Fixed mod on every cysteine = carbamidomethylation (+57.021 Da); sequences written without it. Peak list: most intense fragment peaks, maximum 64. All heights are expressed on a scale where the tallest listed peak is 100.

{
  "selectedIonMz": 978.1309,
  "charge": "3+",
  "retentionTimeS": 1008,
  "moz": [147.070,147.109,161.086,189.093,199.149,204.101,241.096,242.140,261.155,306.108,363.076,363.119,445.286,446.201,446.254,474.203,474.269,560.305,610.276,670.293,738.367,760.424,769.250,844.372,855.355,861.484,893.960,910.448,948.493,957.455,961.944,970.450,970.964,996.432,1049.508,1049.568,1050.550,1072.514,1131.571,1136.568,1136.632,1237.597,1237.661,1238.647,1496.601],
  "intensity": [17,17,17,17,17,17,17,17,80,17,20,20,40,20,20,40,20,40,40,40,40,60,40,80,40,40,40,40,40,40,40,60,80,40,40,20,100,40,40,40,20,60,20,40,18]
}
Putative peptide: STTTTTASELPENSTSSTSTSTSIDAINK [90%]
Mods: none | Theoretical neutral mass: 2931.3680 Da | Precursor mass error: +1.0 ppm | Share of listed intensity explained: 30% | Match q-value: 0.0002 | Neutral mass: 2931.371 Da
Marked peaks: 261.155 y2; 445.286 y4; 560.305 y5; 760.424 y7; 861.484 y8; 948.493 y9; 961.944 y19-NH3^2+; 970.450 y19^2+; 1049.568 y10; 1072.514 b11-H2O; 1136.568 y11

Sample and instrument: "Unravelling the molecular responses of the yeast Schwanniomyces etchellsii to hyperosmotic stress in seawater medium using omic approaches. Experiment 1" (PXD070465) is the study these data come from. The sample: organism: Schwanniomyces etchellsii; strain: CECT 11406; material: yeast cells. The protein sample was treated with trypsin for digestion. Note that the instrument was TripleTOF 6600+.